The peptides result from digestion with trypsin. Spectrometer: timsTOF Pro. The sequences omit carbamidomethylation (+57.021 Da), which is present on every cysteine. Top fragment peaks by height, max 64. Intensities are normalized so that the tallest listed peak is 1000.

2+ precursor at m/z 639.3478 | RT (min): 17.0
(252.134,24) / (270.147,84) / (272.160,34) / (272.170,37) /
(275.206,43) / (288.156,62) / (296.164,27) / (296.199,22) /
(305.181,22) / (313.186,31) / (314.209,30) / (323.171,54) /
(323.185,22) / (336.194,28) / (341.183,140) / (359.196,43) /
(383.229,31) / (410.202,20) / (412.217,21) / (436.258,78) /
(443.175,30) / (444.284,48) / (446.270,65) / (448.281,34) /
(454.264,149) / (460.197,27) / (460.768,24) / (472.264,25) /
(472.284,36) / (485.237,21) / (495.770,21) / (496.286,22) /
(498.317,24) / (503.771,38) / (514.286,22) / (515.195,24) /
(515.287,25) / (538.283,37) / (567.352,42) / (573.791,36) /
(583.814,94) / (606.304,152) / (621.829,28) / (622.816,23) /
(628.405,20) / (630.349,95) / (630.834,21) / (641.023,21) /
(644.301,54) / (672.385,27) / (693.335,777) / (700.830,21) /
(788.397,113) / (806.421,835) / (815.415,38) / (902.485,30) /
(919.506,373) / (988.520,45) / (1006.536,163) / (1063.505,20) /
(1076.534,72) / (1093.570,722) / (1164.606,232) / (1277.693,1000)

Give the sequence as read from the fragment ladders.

Precursor m/z 639.3478 at 2+ works out to 1276.681 Da neutral mass.

We read the y series from the C-terminus, starting from water plus a proton (19.018):
y2 275.206: +256.188 = maybe K + K
y4 446.270: +171.064 = a gap that could be G + N
y5 606.304: +160.034 = C(+57.02)
y6 693.335: +87.031 = S
y7 806.421: +113.086 = L/I
y8 919.506: +113.085 = L/I
y9 1006.536: +87.030 = S
y10 1093.570: +87.034 = S
y11 1164.606: +71.036 = A
The whole peptide (MH+) lies 113.08 above the last y ion, matching L/I

In the b series, reading runs from the N-terminus and begins at a proton (1.007):
b ion 272.160: +271.153 = an open gap
b ion 359.196: +87.036 = S
b ion 472.284: +113.088 = L/I
b ion 672.385: +200.101 = a gap that could be L/I + S, or T + V

The steps fix LASSLLSC[171.064][256.188], where a mass stands for residues that they leave open. Leu and Ile weigh the same, so both are written L.

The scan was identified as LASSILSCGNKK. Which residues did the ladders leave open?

The gap of 171.064 is GN, calculated 171.064.
The gap of 256.188 is KK, calculated 256.190.
Its calculated mass is 1276.681 Da, and the precursor gives 1276.681.

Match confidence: almost certain, 99%
Fragment assignments:
m/z 270.147: internal-SSI-H2O
m/z 272.160: b3
m/z 275.206: y2
m/z 288.156: internal-SSI
m/z 296.199: internal-SIL-H2O
m/z 314.209: internal-SIL
m/z 341.183: b4-H2O
m/z 359.196: b4
m/z 444.284: a5
m/z 446.270: y4
m/z 454.264: b5-H2O
m/z 460.197: internal-CGNK
m/z 472.284: b5
m/z 503.771: y9++
m/z 538.283: y10-H2O++
m/z 567.352: b6-H2O
m/z 606.304: y5
m/z 630.349: precursor-H2O++
m/z 630.834: precursor-NH3++
m/z 672.385: b7
m/z 693.335: y6
m/z 806.421: y7
m/z 902.485: y8-NH3
m/z 919.506: y8
m/z 988.520: y9-H2O
m/z 1006.536: y9
m/z 1076.534: y10-NH3
m/z 1093.570: y10
m/z 1164.606: y11
m/z 1277.693: precursor